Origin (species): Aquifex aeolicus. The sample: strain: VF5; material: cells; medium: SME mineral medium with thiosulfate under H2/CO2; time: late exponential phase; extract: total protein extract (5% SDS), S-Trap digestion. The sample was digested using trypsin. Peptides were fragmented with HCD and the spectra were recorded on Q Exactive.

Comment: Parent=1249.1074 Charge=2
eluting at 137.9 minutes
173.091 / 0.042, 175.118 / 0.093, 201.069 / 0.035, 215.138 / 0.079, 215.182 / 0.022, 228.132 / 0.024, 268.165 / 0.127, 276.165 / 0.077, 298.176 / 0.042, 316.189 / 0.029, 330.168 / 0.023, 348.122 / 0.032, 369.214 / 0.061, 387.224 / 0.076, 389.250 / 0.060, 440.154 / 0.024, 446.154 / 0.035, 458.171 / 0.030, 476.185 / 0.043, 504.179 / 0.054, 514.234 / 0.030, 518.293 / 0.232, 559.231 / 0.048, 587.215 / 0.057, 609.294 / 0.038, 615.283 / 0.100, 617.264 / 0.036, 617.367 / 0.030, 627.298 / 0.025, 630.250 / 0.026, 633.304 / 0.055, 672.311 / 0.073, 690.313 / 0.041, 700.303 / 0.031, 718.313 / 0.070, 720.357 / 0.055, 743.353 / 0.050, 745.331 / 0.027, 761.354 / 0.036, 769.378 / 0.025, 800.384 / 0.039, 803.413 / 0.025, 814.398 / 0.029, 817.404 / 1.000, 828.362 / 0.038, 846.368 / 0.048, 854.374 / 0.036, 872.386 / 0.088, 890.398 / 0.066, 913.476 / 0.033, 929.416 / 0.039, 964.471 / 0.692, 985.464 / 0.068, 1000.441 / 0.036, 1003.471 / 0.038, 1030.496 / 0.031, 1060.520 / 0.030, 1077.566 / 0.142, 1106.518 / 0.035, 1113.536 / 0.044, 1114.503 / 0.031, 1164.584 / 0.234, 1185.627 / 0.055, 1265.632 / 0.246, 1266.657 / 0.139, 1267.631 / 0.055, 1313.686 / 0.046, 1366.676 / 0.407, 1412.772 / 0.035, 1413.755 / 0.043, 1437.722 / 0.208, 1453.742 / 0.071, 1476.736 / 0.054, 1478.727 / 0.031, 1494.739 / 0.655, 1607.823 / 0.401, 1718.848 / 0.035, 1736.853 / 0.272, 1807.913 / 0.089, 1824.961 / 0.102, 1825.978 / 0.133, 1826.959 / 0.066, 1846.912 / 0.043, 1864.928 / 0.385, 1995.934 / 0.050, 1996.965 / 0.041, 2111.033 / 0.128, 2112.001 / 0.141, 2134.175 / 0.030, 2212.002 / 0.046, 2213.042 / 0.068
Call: ATITN[+0.9840]MGAELGATTSIFPSDEITR
Conf.: 95%
Formula: C106H173N27O40S; Monoisotopic mass: 2496.2054 Da; Backbone bonds with an ion: 21 of 23; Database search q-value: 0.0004; Protein: Aconitate hydratase A (aco, O67656); Protein positions: 209-232; Organism: Aquifex aeolicus; Measured neutral mass: 2496.200 Da; Stretches of unproven order: A1-T2, M6-G7
Ion assignments:
b2 173.091
y1 175.118
internal-TI 215.138
b3-H2O 268.165
y2 276.165
internal-TIT-H2O 298.176
internal-TIT 316.189
internal-ITN[+0.9840] 330.168
internal-TN[+0.9840]M 348.122
b4-H2O 369.214
b4 387.224
y3 389.250
y4 518.293
b6-H2O 615.283
b7-H2O 672.311
b7 690.313
y6 720.357
b8-H2O 743.353
b8 761.354
y7-NH3 800.384
y7 817.404
b9-H2O 872.386
b9 890.398
y8 964.471
b10-H2O 985.464
b10 1003.471
y9-NH3 1060.520
y9 1077.566
y21++ 1106.518
b12-H2O 1113.536
b12-NH3 1114.503
y10 1164.584
y11 1265.632
y12 1366.676
y13 1437.722
y14-H2O 1476.736
y14 1494.739
y15 1607.823
y16-H2O 1718.848
y16 1736.853
y17 1807.913
b19-H2O 1846.912
b19 1864.928
y19 1995.934
y20 2111.033
y21 2212.002